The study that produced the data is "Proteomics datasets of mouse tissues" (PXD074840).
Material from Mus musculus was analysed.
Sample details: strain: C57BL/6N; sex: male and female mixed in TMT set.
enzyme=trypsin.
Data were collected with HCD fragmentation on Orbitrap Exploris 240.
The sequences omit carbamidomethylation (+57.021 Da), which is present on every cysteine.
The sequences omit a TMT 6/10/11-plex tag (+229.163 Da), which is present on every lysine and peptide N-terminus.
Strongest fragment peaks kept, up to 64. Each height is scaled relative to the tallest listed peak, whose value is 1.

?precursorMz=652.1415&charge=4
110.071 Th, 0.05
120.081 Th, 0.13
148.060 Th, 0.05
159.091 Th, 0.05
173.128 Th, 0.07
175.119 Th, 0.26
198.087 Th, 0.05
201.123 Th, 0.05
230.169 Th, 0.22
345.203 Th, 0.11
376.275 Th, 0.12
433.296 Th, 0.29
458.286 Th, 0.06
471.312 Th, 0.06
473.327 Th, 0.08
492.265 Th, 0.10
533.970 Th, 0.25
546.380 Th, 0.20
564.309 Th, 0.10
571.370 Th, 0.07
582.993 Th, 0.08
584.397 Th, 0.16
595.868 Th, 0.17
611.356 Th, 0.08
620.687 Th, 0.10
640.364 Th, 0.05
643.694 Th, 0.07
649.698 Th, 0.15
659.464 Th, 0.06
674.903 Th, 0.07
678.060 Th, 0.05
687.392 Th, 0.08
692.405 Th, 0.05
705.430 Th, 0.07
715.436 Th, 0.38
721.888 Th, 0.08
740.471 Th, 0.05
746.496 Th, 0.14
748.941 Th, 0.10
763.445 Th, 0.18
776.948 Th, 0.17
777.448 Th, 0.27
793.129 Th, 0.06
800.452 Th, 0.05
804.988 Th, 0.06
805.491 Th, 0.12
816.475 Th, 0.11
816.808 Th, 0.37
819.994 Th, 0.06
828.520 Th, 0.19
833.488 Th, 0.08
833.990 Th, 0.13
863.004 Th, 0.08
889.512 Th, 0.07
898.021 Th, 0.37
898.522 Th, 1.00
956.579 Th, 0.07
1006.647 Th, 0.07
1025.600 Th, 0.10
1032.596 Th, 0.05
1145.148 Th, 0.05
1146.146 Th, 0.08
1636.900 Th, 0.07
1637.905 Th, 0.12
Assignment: FDYKDKDFLSLIGK (very strong)
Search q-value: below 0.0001 | Neutral mass: 2604.537 Da
Fragment matches:
* 120.081 = immonium F
* 230.169 = tag ion
* 376.275 = y1
* 433.296 = y2
* 492.265 = b2
* 533.970 = b7+++
* 546.380 = y3
* 564.309 = b5++
* 582.993 = b8+++
* 620.687 = b9+++
* 649.698 = b10+++
* 659.464 = y4
* 687.392 = b11+++
* 705.430 = y12+++
* 746.496 = y5
* 800.452 = b7++
* 1006.647 = y7